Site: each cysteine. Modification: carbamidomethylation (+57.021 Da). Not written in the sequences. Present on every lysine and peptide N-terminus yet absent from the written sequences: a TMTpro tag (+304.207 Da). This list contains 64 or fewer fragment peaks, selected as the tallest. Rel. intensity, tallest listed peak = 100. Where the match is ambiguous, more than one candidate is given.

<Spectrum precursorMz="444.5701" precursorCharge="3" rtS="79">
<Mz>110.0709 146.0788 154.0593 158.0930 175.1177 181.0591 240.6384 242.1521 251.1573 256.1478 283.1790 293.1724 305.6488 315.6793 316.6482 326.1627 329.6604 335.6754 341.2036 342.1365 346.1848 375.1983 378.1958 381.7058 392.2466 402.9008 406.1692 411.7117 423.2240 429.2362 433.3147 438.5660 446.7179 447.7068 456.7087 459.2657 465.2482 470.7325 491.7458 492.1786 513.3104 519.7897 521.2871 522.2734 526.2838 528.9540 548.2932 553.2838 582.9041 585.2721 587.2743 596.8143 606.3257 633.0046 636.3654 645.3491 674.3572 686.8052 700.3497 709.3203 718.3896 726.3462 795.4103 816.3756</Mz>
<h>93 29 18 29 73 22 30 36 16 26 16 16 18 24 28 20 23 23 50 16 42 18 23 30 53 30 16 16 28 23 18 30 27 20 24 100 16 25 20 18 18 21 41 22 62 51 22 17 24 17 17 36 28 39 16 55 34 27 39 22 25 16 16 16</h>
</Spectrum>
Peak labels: H immonium 110.0709 | y1-NH3 158.0930 | y1 175.1177 | b2-H2O²⁺ 256.1478 | y3 346.1848 | b1 392.2466 | precursor-H2O³⁺ 438.5660 | y4 459.2657 | y8²⁺ 470.7325 | b7²⁺ 522.2734 | y6 674.3572
Leading candidate: SHESQLGNR
Conf.: high, 98%
Elemental formula: C48[13C]7H91N17[15N]2O19
Monoisotopic mass: 1330.6914 Da
Precursor error: -2.2 ppm
Bonds covered: 6 of 8
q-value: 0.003
Protein match: Kinase suppressor of Ras 1 (KSR1, Q8IVT5)
Location: 311-319
Species: Homo sapiens
Order taken from the database: H2-E3, S4-Q5

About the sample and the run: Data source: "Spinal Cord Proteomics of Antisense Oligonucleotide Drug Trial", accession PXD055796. Biological source: Homo sapiens. Urea lysis, LysC/trypsin digestion, HLB desalting, TMT labelling with a pooled internal standard per batch, high-pH reversed-phase offline fractionation, nano C18 180-min gradient, data-dependent HCD MS/MS on Orbitrap Astral. Recorded for this sample: run type: fraction series; material: spinal cord tissue; extract: high-pH reversed-phase peptide fraction; fraction: 43. For digestion, trypsin was used. Note that the data were acquired on Orbitrap Astral with HCD fragmentation.